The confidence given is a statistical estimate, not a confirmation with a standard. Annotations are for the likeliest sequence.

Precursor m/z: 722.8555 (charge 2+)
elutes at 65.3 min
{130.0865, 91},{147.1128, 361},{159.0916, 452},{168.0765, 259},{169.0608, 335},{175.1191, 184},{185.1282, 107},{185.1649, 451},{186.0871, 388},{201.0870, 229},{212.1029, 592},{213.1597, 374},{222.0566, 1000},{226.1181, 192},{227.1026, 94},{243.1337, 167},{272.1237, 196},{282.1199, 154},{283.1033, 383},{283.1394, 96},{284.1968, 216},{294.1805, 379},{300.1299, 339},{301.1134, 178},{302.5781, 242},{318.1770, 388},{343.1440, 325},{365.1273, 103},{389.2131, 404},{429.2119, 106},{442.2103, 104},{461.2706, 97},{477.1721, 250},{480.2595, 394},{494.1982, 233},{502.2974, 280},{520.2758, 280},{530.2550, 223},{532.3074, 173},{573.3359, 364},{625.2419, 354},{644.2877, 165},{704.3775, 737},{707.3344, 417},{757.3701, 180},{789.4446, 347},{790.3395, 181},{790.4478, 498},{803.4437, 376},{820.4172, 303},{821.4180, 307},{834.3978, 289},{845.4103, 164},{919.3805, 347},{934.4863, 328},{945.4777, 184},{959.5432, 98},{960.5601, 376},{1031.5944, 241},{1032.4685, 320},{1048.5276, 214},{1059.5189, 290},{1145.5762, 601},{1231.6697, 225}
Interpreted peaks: y1 147.1128, y3 318.1770, y4 389.2131, y5 502.2974, y6 573.3359, y7 704.3775, y8 803.4437, y9 934.4863, y10 1048.5276, y11 1145.5762, b2 186.0871, b3 300.1299, y1-17 130.0865, b2-18 168.0765, b2-17 169.0608, b3-18 282.1199, b3-17 283.1033, b5-17 494.1982, b6-17 625.2419, int. PNM 343.1440, int. PNMV 442.2103, int. PNMVMA 644.2877
Proposed peptide: QGNPNMVMALAGNK [high, 99%]
Modifications: none
Chemical formula: C59H101N19O19S2
Matched intensity: 38%
Species: Cajanus cajan
Measured neutral mass: 1443.696 Da
Likely co-fragmented peptide: GENLLEMEPEER (2+, m/z 723.33): y1 175.1191, b3 301.1134, y4 530.2550, y6 790.3395, y7 919.3805, y8 1032.4685

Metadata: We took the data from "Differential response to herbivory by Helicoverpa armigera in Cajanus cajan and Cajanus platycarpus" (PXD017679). The sample is from Cajanus cajan. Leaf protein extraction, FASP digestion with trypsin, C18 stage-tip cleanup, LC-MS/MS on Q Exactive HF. Sample conditions: material: leaf. Protease for the digest: trypsin. Note that the instrument was Q Exactive HF.